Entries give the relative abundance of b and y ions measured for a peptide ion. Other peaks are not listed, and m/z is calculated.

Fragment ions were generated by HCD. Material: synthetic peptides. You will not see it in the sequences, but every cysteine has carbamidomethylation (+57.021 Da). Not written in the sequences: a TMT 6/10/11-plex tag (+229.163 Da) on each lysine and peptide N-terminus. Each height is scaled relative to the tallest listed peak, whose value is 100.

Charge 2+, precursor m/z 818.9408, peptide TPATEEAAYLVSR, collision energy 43
175.119|75 [y1]
262.151|22 [y2]
331.218|100 [b1]
361.219|16 [y3]
428.271|2 [b2]
474.303|15 [y4]
499.308|20 [b3]
600.355|19 [b4]
637.367|11 [y5]
708.404|13 [y6]
729.398|27 [b5]
779.441|36 [y7]
858.441|28 [b6]
908.484|22 [y8]
929.478|24 [b7]
1000.515|28 [b8]
1037.526|9 [y9]
1138.574|10 [y10]
1163.578|6 [b9]
1209.611|10 [y11]
1276.662|1 [b10]
1306.664|43 [y12]

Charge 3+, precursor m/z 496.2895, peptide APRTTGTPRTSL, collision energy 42
132.102|21 [y1]
219.134|22 [y2]
277.684|35 [b3^2+]
301.207|100 [b1]
407.243|7 [b6^2+]
457.766|59 [b7^2+]
476.283|6 [y4]
506.293|7 [b8^2+]
573.336|48 [y5]
593.831|16 [y11^2+]
674.383|8 [y6]
731.405|44 [y7]
832.452|21 [y8]
914.526|5 [b7]
933.500|19 [y9]

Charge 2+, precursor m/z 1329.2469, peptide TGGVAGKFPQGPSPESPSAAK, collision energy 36
376.276|62 [y1]
388.239|9 [b2]
445.261|13 [b3]
447.313|27 [y2]
518.350|20 [y3]
544.329|29 [b4]
615.366|21 [b5]
701.416|14 [b10^2+]
702.435|86 [y5]
789.467|51 [y6]
821.969|12 [b13^2+]
1015.562|56 [y8]
1029.646|94 [b7]
1106.094|15 [b19^2+]
1164.142|15 [y20^2+]
1176.714|100 [b8]
1199.647|24 [y10]
1256.668|52 [y11]
1401.825|20 [b10]
1458.847|15 [b11]
1481.780|65 [y13]
1628.848|17 [y14]

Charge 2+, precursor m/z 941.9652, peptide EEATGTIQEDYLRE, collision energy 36
304.162|11 [y2]
359.213|47 [b1]
417.246|8 [y3]
488.255|54 [b2]
559.292|31 [b3]
580.309|100 [y4]
660.340|19 [b4]
695.336|18 [y5]
717.362|13 [b5]
818.409|31 [b6]
824.378|5 [y6]
868.439|6 [b13^2+]
931.493|19 [b7]
952.437|5 [y7]
1059.552|8 [b8]
1065.521|4 [y8]
1166.569|2 [y9]
1188.595|4 [b9]
1223.590|7 [y10]
1303.621|15 [b10]
1324.638|5 [y11]
1395.675|7 [y12]
1466.685|1 [b11]
1524.718|3 [y13]

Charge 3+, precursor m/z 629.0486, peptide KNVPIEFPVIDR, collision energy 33
175.119|40 [y1]
290.146|2 [y2]
294.218|7 [b1^2+]
300.179|4 [y5^2+]
351.239|36 [b2^2+]
373.713|1 [y6^2+]
400.773|100 [b3^2+]
403.230|2 [y3]
449.300|5 [b4^2+]
502.298|2 [y4]
505.842|20 [b5^2+]
543.303|6 [y9^2+]
570.363|46 [b6^2+]
587.428|2 [b1]
599.351|20 [y5]
643.897|33 [b7^2+]
692.424|4 [b8^2+]
701.471|6 [b2]
741.958|9 [b9^2+]
746.420|15 [y6]
798.500|1 [b10^2+]
800.539|9 [b3]
856.013|9 [b11^2+]
875.462|11 [y7]
988.546|4 [y8]
1085.599|42 [y9]
1139.719|2 [b6]
1184.667|1 [y10]
1286.787|2 [b7]
1298.710|2 [y11]

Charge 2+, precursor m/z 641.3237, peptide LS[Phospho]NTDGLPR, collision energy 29
175.119|8 [y1]
272.172|19 [y2]
343.254|12 [b1]
385.256|2 [y3]
442.277|100 [y4]
510.253|6 [b2]
557.304|3 [y5]
624.296|3 [b3]
658.352|3 [y6]
772.395|14 [y7]
840.370|18 [b5]
897.392|3 [b6]
1010.476|10 [b7]

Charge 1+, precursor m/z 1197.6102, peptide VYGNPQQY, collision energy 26
310.140|3 [y2]
329.239|14 [b1]
492.302|18 [b2]
535.251|19 [y4]
549.323|13 [b3]
649.294|4 [y5]
663.366|100 [b4]
760.419|7 [b5]
869.379|12 [y7]
888.478|29 [b6]
1016.536|42 [b7]